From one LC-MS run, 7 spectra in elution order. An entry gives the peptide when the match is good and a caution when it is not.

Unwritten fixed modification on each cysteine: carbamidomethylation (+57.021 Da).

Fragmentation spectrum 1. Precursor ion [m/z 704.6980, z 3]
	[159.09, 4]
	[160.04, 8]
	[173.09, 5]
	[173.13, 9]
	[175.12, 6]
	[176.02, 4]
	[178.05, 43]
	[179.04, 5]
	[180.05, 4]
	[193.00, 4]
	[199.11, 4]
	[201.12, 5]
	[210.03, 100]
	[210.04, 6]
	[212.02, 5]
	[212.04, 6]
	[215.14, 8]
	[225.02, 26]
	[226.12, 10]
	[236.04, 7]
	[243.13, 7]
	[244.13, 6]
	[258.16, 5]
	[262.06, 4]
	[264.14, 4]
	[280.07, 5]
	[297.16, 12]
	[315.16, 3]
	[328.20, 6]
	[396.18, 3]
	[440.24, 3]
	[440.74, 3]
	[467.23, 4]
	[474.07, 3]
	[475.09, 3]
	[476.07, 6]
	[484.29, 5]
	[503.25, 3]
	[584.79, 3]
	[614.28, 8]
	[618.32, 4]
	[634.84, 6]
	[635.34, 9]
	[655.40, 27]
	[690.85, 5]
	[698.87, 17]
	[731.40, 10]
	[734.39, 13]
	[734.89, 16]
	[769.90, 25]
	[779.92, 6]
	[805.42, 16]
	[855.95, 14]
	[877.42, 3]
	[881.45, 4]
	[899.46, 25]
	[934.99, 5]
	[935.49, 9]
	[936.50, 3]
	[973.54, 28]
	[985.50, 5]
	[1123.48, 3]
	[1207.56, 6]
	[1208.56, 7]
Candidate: AATASTAAAGAPNSSLDPNRLR
Assignment confidence: 0.99
Next best: none close
Observed mass: 2111.072 Da
Cleavage: one end was not made by the enzyme
Stretches of unproven order: G10-A11, P12-D17, P18-L21
Explained peaks: y1 175.12; b3-H2O 226.12; b3 244.13; b4-H2O 297.16; b4 315.16; y5++ 328.20; b6 503.25; internal-PNSSLD 614.28; y11++ 634.84; y11++ M+1 635.34; y5 655.40; y13++ 698.87; y14++ 734.39; y14++ M+1 734.89; y15++ 769.90; y16++ 805.42; y17++ 855.95; y18++ 899.46; y19++ 934.99; y19++ M+1 935.49; y20++ 985.50

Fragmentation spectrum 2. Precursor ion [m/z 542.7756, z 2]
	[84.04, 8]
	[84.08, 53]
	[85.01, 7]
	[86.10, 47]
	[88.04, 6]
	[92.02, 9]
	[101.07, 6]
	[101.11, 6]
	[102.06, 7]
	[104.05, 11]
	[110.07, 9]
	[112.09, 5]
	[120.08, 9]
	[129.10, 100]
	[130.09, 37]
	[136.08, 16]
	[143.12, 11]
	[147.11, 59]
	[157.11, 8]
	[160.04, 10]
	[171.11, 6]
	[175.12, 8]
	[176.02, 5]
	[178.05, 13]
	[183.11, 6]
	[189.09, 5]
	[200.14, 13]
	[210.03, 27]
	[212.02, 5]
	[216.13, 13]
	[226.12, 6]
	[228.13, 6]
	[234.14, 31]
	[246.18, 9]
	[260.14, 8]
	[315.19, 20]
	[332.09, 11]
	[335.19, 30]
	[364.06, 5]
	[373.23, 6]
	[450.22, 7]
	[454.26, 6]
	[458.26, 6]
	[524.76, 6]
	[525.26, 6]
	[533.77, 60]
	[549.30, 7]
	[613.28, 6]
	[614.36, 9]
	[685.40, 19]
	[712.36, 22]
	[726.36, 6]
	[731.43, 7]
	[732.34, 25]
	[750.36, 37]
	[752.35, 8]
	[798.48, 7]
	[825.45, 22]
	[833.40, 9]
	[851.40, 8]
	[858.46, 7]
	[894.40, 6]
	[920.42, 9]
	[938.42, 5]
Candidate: RW[+15.9949]IYDTSK
Assignment confidence: 0.75
Next best: none of these, probability 0.25
Observed mass: 1083.537 Da
Explained peaks: Imm-K-NH3 84.08; Imm-L/I 86.10; Imm-D 88.04; Imm-K 101.11; Imm-R-NH3 112.09; y1-H2O 129.10; y1-NH3 130.09; Imm-Y 136.08; y1 147.11; internal-TS 189.09; y2-H2O 216.13; y2 234.14; y3 335.19; y4 450.22; b3-H2O 454.26; precursor-H2O++ 533.77; y5 613.28; y6 726.36; b5-H2O 732.34; b5 750.36; b6-H2O 833.40; b6 851.40; b7-H2O 920.42; b7 938.42

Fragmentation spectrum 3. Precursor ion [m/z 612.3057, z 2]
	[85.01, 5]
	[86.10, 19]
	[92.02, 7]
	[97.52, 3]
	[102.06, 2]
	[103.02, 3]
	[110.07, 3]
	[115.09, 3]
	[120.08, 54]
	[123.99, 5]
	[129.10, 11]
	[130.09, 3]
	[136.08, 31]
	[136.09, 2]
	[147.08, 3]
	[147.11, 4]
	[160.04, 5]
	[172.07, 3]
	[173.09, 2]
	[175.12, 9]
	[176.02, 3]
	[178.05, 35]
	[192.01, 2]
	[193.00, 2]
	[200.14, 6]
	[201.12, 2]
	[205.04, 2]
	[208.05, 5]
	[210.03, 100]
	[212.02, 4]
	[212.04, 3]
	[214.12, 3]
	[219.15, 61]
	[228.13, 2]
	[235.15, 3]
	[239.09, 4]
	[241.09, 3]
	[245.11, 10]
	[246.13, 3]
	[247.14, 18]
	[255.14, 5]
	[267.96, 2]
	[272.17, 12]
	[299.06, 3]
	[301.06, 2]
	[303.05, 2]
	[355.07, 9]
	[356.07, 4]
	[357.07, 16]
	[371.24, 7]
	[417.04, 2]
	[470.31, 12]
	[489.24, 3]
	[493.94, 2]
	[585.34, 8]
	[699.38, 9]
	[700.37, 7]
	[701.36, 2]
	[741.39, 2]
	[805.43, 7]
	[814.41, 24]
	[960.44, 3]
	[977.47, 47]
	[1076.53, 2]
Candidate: FVYNN[+0.9840]DVVPR
Assignment confidence: 0.55
Next best: FVYN[+0.9840]NDVVPR, probability 0.45
Localization is not certain.
Observed mass: 1222.597 Da
Explained peaks under the best match: Imm-F 120.08; Imm-Y 136.08; y1 175.12; a2 219.15; b2 247.14; y2-NH3 255.14; y2 272.17; y3 371.24; y4 470.31; y8++ 489.24; y5 585.34; y6 700.37; y7 814.41; y8-NH3 960.44; y8 977.47; y9 1076.53

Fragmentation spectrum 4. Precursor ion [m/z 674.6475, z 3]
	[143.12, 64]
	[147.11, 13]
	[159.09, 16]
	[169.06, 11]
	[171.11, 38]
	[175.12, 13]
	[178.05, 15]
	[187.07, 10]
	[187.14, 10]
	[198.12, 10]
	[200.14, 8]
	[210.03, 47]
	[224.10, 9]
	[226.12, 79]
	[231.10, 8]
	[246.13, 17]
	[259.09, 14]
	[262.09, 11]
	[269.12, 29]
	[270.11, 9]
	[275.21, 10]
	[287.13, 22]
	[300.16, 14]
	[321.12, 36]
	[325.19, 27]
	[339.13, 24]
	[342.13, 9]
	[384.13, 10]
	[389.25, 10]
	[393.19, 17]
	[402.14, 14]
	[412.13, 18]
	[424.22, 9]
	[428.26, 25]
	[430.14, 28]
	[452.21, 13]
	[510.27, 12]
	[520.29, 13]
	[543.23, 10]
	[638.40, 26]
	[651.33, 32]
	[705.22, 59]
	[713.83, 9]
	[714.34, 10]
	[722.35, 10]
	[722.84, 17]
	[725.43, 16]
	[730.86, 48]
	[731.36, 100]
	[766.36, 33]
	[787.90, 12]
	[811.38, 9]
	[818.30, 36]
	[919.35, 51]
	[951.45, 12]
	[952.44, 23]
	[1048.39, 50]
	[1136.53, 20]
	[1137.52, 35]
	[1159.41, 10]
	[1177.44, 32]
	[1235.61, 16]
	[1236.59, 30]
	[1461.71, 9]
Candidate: EGTCLPQVGQWN[+0.9840]MMNKK
Assignment confidence: 0.99
Next best: none close
Observed mass: 2020.921 Da
Stretches of unproven order: E1-G2, T3-C4, P6-Q7, G9-Q10
Explained peaks: y1 147.11; Imm-W 159.09; b2-H2O 169.06; b2 187.07; b3-H2O 270.11; y2 275.21; internal-PQV 325.19; y3 389.25; b4-H2O 430.14; internal-PQVGQ 510.27; y4 520.29; b5-H2O 543.23; y5 651.33; y12-NH3++ 722.84; y12++ 731.36; y6 766.36; y13++ 787.90; y7 952.44; y9 1137.52; y10 1236.59; y12 1461.71

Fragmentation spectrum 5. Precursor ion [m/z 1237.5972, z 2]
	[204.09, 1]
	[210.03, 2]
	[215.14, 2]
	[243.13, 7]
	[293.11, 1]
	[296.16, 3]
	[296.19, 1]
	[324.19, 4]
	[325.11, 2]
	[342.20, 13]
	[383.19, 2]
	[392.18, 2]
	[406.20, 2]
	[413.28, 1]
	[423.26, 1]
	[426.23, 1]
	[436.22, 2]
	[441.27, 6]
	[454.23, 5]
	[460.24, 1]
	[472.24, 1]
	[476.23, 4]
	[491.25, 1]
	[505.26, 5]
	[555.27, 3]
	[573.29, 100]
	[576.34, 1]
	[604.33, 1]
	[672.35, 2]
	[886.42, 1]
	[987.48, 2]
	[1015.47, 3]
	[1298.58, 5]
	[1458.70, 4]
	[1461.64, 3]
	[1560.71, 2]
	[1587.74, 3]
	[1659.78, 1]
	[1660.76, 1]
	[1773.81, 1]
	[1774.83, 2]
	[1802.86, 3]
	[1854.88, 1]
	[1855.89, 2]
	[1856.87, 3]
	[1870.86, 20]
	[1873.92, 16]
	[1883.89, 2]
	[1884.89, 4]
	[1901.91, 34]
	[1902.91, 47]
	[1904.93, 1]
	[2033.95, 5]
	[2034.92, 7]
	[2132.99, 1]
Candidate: ELVVYPADEPMRESWVPPTSAT
Assignment confidence: 0.90
Next best: none close
Observed mass: 2473.180 Da
Cleavage: one end was not made by the enzyme
Stretches of unproven order: E1-L2, A7-D8, P10-W15, P18-T22
Explained peaks: a2 215.14; b2 243.13; internal-PPT 296.16; b3-H2O 324.19; b3 342.20; internal-PPTS 383.19; a4 413.28; b4-H2O 423.26; b4 441.27; internal-PPTSA 454.23; y5 476.23; y6-H2O 555.27; y6 573.29; a5 576.34; b5 604.33; y7 672.35; y13 1458.70; y14 1587.74; y16 1773.81; y17 1870.86; a16 1873.92; b16-H2O 1883.89; b16-NH3 1884.89; b16 1901.91; b16 M+1 1902.91; y19 2132.99

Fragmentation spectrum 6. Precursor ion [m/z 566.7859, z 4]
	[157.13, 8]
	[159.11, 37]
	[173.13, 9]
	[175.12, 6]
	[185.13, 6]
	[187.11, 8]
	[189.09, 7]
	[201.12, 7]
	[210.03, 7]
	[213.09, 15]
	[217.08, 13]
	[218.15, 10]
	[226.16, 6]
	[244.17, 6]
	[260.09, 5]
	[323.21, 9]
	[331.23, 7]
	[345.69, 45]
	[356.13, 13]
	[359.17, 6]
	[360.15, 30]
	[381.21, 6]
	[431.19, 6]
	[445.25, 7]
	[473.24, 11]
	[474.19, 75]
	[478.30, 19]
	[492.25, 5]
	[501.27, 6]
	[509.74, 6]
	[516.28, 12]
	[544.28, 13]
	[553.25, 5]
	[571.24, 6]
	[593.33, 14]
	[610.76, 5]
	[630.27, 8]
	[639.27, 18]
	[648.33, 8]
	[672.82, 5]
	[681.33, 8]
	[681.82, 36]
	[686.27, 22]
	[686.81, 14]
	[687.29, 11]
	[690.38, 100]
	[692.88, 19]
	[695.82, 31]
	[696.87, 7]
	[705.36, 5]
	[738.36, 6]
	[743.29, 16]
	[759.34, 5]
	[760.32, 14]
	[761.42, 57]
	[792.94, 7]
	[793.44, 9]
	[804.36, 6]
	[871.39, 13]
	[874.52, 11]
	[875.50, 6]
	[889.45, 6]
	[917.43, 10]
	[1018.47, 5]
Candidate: SRDDPN[+0.9840]GKFSDGLIAPDFLAK
Assignment confidence: 0.98
Next best: none close
Observed mass: 2263.114 Da
Stretches of unproven order: S1-D3, A20-K21
Explained peaks: internal-IA-CO 157.13; internal-IA 185.13; y2-NH3 201.12; internal-DP 213.09; y2 218.15; internal-SDG 260.09; y3 331.23; y6++ 345.69; b3 359.17; internal-PDF 360.15; y7++ 381.21; internal-APDF 431.19; internal-PDFL 473.24; b4 474.19; y4 478.30; b9++ 509.74; internal-PDFLA 544.28; b10++ 553.25; b5 571.24; y5 593.33; b11++ 610.76; b12-H2O++ 630.27; b12++ 639.27; b6 686.27; b13-H2O++ 686.81; b13-NH3++ 687.29; y6 690.38; b13++ 695.82; b7 743.29; y7 761.42; b8 871.39; y8 874.52; b9 1018.47

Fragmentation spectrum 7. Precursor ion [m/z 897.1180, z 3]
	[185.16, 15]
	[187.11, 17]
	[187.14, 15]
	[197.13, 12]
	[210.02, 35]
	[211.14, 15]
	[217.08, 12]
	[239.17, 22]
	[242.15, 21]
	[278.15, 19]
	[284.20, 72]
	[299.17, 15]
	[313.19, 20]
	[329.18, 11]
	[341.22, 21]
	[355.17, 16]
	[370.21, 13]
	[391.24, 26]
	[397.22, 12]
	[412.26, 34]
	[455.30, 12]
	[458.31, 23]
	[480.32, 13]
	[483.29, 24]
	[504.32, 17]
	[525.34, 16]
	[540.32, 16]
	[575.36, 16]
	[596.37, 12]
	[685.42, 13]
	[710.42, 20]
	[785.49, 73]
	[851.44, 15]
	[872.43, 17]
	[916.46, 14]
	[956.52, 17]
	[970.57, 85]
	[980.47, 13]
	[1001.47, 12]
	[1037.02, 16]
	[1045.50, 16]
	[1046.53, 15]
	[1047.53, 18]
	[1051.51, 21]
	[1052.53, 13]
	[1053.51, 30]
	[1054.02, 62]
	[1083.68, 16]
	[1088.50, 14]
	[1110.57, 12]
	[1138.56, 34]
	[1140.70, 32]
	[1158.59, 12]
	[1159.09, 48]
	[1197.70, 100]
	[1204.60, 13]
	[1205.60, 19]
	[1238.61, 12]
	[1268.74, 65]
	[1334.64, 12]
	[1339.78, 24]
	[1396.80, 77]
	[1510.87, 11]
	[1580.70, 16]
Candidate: VSWPLPSNVN[+0.9840]KDNVSAEFMDGILR
Assignment confidence: 0.25
Next best: VSWPLPSN[+0.9840]VNKDNVSAEFMDGILR, probability 0.20; VSWPLPSNVNKDN[+0.9840]VSAEFMDGILR, probability 0.20; VSWPLPSNVNKDNVSAEFMDGILR selected as M+1, probability 0.15; none of these, probability 0.20
Observed mass: 2688.332 Da
Explained peaks under the best match: b2 187.11; b3-H2O 355.17; y4 458.31; y7 851.44; y8 980.47; y19-NH3++ 1045.50; y9 1051.51; y19++ 1054.02; y20++ 1110.57; y10 1138.56; y21++ 1159.09; y12-NH3 1334.64

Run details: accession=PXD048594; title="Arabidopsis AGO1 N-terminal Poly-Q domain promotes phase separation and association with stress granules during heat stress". The biological source of the sample is Arabidopsis thaliana. GFP-AGO1 was immunoprecipitated from Arabidopsis seedlings after 1 h heat stress at 37°C and its interacting proteins were identified by mass spectrometry. Enrichment was measured against Col-0 and GFP-only control IPs. Experimental condition: material: seedlings, GFP immunoprecipitate. enzyme=trypsin. MS instrument: Q Exactive Plus.